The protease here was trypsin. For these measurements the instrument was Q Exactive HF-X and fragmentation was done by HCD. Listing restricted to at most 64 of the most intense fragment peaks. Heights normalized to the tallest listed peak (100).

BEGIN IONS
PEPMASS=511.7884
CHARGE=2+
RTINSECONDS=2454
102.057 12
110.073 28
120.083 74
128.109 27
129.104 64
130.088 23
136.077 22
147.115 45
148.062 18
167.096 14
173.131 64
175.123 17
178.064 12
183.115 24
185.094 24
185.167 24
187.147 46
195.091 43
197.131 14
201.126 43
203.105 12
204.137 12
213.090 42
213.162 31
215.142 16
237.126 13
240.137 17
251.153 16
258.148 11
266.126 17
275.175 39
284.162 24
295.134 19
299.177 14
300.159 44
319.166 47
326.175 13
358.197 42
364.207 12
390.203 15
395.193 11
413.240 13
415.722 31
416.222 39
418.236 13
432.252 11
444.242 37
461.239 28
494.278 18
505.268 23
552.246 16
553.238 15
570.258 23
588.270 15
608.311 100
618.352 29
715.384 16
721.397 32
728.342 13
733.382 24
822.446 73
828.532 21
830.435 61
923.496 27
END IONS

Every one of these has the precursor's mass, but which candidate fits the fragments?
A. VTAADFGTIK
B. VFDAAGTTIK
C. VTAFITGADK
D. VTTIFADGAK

D
Matched fragment ions of the b and y series: 4 for A, 2 for B, 5 for C and 9 for D.

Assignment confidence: secure
Assigned peaks:
147.12 y1
275.18 y3
390.20 y4
461.24 y5
608.31 y6
721.40 y7
822.45 y8
923.50 y9
201.13 b2
129.10 y1-H2O
130.09 y1-NH3
258.15 y3-NH3
183.12 b2-H2O
284.16 b3-H2O
173.13 a2
120.08 immonium F